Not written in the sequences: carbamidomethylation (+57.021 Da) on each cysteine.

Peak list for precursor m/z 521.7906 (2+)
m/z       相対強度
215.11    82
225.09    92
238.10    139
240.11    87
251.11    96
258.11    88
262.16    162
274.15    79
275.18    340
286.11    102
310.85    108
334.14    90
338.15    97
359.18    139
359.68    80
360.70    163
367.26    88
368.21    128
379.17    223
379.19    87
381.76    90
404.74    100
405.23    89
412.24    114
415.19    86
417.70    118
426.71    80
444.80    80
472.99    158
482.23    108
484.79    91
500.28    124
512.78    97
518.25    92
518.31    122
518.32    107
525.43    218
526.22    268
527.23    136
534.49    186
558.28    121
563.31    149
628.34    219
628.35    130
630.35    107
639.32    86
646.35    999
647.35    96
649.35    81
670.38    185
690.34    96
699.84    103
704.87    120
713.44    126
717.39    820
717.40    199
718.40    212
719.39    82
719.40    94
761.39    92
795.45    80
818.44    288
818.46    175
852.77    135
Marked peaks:
275.18 → y2
646.35 → y5
717.39 → y6
359.18 → y6(2+)
818.44 → y7
225.09 → b2
526.22 → b5
639.32 → b6
500.28 → y4-NH3
628.34 → y5-H2O
379.17 → b4-H2O
512.78 → parent-H2O(2+)
647.35 → y5+i
Proposed peptides: {"[-17.0265]-QLTAELEKK": "99%"}
Modified residues: cyclisation to pyroglutamate on the N-terminus | Formula: C46H79N11O16 | Theoretical neutral mass: 1041.5706 Da | Error: -3.8 ppm | Share of listed intensity explained: 39% | Cleavages seen: 6 of 8 | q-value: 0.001 | Precursor neutral mass: 1041.567 Da | Stretches of unproven order: Q1-L2

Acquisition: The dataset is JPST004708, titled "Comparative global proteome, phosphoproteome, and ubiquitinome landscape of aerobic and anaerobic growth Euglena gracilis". The sample is from Euglena gracilis. Conditions of this sample: strain: NIES-48; material: cells; treatment: aerobic; medium: nitrogen-free modified Cramer-Myers medium pH 3.5; extract: K-epsilon-GG ubiquitin remnant peptide enrichment; method: timsTOF HT, 60 min gradient, DDA. The digest was prepared with trypsin. Fragment m/z values are accurate only to about 0.5.